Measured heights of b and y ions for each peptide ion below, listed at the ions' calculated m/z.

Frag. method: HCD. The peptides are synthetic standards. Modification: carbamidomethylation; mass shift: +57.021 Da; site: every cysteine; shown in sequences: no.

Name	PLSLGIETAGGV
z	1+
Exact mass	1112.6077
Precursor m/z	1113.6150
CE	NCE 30
|peak_mz|int|ion|
|---:|---:|---:|
|211.14|30|b2|
|298.18|75|b3|
|411.26|30|b4|
|468.28|100|b5|
|581.37|80|b6|
|703.36|18|y8|
|710.41|48|b7|
|811.46|29|b8|
|882.49|16|b9|

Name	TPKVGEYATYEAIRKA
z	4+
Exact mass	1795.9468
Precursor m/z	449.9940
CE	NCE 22
|peak_mz|int|ion|
|---:|---:|---:|
|199.11|3|b2|
|242.15|2|b5++|
|244.17|1|y4++|
|279.69|9|y5++|
|284.16|1|y7+++|
|306.67|13|b6++|
|317.85|5|y8+++|
|327.20|1|b3|
|341.53|8|y9+++|
|344.21|4|y6++|
|374.25|3|y3|
|388.20|17|b7++|
|395.88|19|y10+++|
|423.72|14|b8++|
|425.74|26|y7++|
|474.25|4|b9++|
|476.27|90|y8++|
|483.29|4|b5|
|487.34|6|y4|
|511.79|81|y9++|
|533.62|13|y14+++|
|558.37|11|y5|
|565.97|100|y15+++|
|593.32|30|y10++|
|612.34|23|b6|
|620.30|1|b11++|
|686.35|3|y12++|
|687.41|7|y6|
|735.88|6|y13++|
|775.40|10|b7|
|846.44|3|b8|
|850.48|2|y7|

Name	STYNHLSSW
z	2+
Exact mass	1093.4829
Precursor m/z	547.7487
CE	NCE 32
|peak_mz|int|ion|
|---:|---:|---:|
|189.09|43|b2|
|205.10|100|y1|
|292.13|49|y2|
|379.16|3|y3|
|492.25|3|y4|
|603.25|21|b5|
|629.30|13|y5|
|716.34|23|b6|
|743.35|10|y6|
|803.37|19|b7|
|890.40|10|b8|
|906.41|22|y7|
|1007.46|3|y8|

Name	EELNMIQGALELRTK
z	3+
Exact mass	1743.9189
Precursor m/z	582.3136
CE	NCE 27
|peak_mz|int|ion|
|---:|---:|---:|
|147.11|1|y1|
|248.16|1|y2|
|259.09|15|b2|
|372.18|1|b3|
|380.24|3|y6++|
|404.26|3|y3|
|415.76|2|y7++|
|444.27|19|y8++|
|508.30|51|y9++|
|517.35|6|y4|
|564.84|75|y10++|
|617.26|3|b5|
|630.36|68|y11++|
|646.39|8|y5|
|687.38|100|y12++|
|730.34|1|b6|
|743.92|60|y13++|
|759.47|7|y6|
|808.45|6|y14++|
|830.51|3|y7|
|887.53|18|y8|
|1015.59|9|y9|
|1128.67|2|y10|

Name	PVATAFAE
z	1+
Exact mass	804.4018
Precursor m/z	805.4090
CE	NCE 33
|peak_mz|int|ion|
|---:|---:|---:|
|148.06|10|y1|
|197.13|51|b2|
|268.17|100|b3|
|366.17|17|y3|
|369.21|67|b4|
|437.20|7|y4|
|440.25|76|b5|
|538.25|7|y5|
|587.32|32|b6|
|609.29|6|y6|
|658.36|10|b7|

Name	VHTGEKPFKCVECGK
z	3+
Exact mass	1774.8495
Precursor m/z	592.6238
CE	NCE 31
|peak_mz|int|ion|
|---:|---:|---:|
|147.11|6|y1|
|204.13|7|y2|
|237.13|82|b2|
|338.18|8|b3|
|364.16|15|y3|
|440.70|4|y7++|
|493.21|7|y4|
|512.78|1|b9++|
|524.25|3|b5|
|562.77|11|y9++|
|592.80|17|b10++|
|626.81|12|y10++|
|642.33|1|b11++|
|652.34|2|b6|
|691.33|3|y11++|
|719.84|23|y12++|
|752.31|19|y6|
|770.37|100|y13++|
|815.38|2|b14++|
|838.90|3|y14++|
|880.40|7|y7|
|1027.47|3|y8|
|1124.52|20|y9|

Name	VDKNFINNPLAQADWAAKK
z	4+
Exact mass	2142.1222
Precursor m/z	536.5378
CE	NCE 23
|peak_mz|int|ion|
|---:|---:|---:|
|147.11|2|y1|
|215.10|6|b2|
|302.18|4|y5++|
|346.24|1|y3|
|359.20|10|b6++|
|359.70|4|y6++|
|400.22|29|y11+++|
|416.22|9|b7++|
|417.28|2|y4|
|438.24|5|y12+++|
|459.25|5|y8++|
|473.24|19|b8++|
|476.25|6|y13+++|
|494.76|16|y9++|
|513.95|2|y14+++|
|521.77|3|b9++|
|551.31|10|y10++|
|578.31|1|b10++|
|599.83|100|y11++|
|603.36|4|y5|
|604.31|15|b5|
|643.68|14|y17+++|
|656.85|26|y12++|
|682.03|28|y18+++|
|713.88|46|y13++|
|717.39|6|b6|
|718.39|4|y6|
|789.43|2|y7|
|831.44|4|b7|
|945.48|3|b8|
|988.52|1|y9|

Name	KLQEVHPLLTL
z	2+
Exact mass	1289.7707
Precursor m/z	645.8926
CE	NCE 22
|peak_mz|int|ion|
|---:|---:|---:|
|233.15|12|y2|
|242.19|4|b2|
|346.23|7|y3|
|370.24|2|b3|
|416.74|2|b7++|
|473.28|28|b8++|
|499.29|3|b4|
|529.82|100|b9++|
|556.37|35|y5|
|580.35|65|b10++|
|598.36|11|b5|
|693.43|11|y6|
|735.41|42|b6|
|792.50|3|y7|
|921.54|3|y8|
|945.55|12|b8|
|1049.60|8|y9|
|1058.64|8|b9|
|1162.68|8|y10|

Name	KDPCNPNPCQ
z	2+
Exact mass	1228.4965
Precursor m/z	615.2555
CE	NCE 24
|peak_mz|int|ion|
|---:|---:|---:|
|147.08|15|y1|
|244.13|7|b2|
|307.11|5|y2|
|404.16|44|y3|
|413.68|2|b7++|
|462.21|4|b8++|
|501.21|6|b4|
|518.20|2|y4|
|542.22|6|b9++|
|615.26|100|y5|
|712.31|2|b6|
|729.30|5|y6|
|826.35|37|b7|
|923.40|3|b8|
|986.38|7|y8|
|1083.43|12|b9|

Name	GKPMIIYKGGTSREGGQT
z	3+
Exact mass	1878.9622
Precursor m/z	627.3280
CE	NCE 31
|peak_mz|int|ion|
|---:|---:|---:|
|120.07|8|y1|
|186.12|41|b2|
|527.30|2|b5|
|539.27|8|y11++|
|620.80|8|y12++|
|640.39|2|b6|
|677.34|13|y13++|
|733.88|25|y14++|
|799.40|15|y15++|
|803.45|4|b7|
|816.93|3|b16++|
|835.39|2|y8|
|847.93|100|y16++|
|880.96|3|b17++|
|892.41|5|y9|
|949.43|23|y10|
|1077.53|9|y11|
|1240.59|9|y12|
|1353.68|3|y13|

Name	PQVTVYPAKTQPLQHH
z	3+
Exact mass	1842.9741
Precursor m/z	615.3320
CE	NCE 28
|peak_mz|int|ion|
|---:|---:|---:|
|156.08|100|y1|
|226.12|76|b2|
|293.14|12|y2|
|316.17|3|y5++|
|325.19|29|b3|
|421.19|3|y3|
|426.23|10|b4|
|494.77|7|y8++|
|525.30|12|b5|
|534.28|3|y4|
|543.30|3|b10++|
|578.81|35|y10++|
|607.33|3|b11++|
|631.33|41|y5|
|660.35|29|y11++|
|688.37|15|b6|
|709.88|10|y12++|
|760.40|40|y13++|
|776.43|3|b14++|
|809.94|60|y14++|
|844.96|6|b15++|
|856.46|3|b8|
|860.44|18|y7|
|873.97|12|y15++|
|988.53|7|y8|
|1059.57|4|y9|
|1156.62|18|y10|

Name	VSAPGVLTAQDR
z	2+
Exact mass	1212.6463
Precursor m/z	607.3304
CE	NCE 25
|peak_mz|int|ion|
|---:|---:|---:|
|175.12|1|y1|
|187.11|2|b2|
|258.14|2|b3|
|412.22|1|b5|
|418.20|1|y3|
|478.76|100|y9++|
|489.24|4|y4|
|511.29|3|b6|
|514.28|26|y10++|
|590.29|11|y5|
|624.37|1|b7|
|703.37|16|y6|
|802.44|3|y7|
|859.46|6|y8|
|956.52|21|y9|
|1027.55|2|y10|
|1114.59|2|y11|

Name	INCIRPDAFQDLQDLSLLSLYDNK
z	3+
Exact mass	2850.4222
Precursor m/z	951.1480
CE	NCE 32
|peak_mz|int|ion|
|---:|---:|---:|
|228.13|31|b2|
|261.16|80|y2|
|376.18|56|y3|
|388.16|31|b3|
|539.25|73|y4|
|544.27|24|b9++|
|652.33|47|y5|
|657.35|53|b5|
|665.81|44|b11++|
|739.36|100|y6|
|843.90|22|b14++|
|852.45|60|y7|
|869.43|49|b7|
|940.47|29|b8|
|965.53|49|y8|
|1052.56|76|y9|
|1087.54|51|b9|
|1165.65|31|y10|
|1215.59|42|b10|
|1280.67|51|y11|
|1312.65|22|y22++|
|1330.62|56|b11|
|1443.70|22|b12|

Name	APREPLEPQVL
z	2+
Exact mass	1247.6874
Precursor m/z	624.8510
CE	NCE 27
|peak_mz|int|ion|
|---:|---:|---:|
|132.10|2|y1|
|231.17|13|y2|
|397.21|4|b7++|
|445.74|9|b8++|
|456.28|30|y4|
|509.77|59|b9++|
|551.29|2|b5|
|559.30|46|b10++|
|664.38|10|b6|
|793.42|100|b7|
|890.47|2|b8|
|1018.53|36|b9|
|1117.60|2|b10|